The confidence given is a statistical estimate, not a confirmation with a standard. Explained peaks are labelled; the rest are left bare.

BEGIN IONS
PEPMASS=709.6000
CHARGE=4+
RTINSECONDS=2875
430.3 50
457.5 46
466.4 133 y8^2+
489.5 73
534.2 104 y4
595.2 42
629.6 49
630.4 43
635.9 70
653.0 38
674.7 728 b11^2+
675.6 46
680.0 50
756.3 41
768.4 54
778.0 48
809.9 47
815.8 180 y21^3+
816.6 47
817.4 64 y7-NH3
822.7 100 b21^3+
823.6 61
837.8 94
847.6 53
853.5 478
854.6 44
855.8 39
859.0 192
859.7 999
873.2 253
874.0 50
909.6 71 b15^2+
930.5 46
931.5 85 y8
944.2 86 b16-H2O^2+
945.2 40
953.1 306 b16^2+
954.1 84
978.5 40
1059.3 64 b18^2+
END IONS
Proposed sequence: FIMLNLM[Oxidation]HETTDKNLSPDGQYVPR
Est. probability: 0.50
Could also be: FIM[Oxidation]LNLMHETTDKNLSPDGQYVPR - 0.35
The doubt is over which residue is modified.
From protein: Anterior gradient protein 3 (AGR3, Q8TD06)

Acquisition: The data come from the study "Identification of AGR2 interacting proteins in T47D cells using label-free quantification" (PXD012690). The material is from Homo sapiens. Recorded for this sample: strain: T47D; material: cell lysate pull-down eluate; medium: DMEM high glucose with 10% fetal bovine serum. The peptides result from digestion with trypsin. Peptides were fragmented with CID and the spectra were recorded on LTQ Orbitrap Velos. Fragment m/z values are accurate only to about 0.5.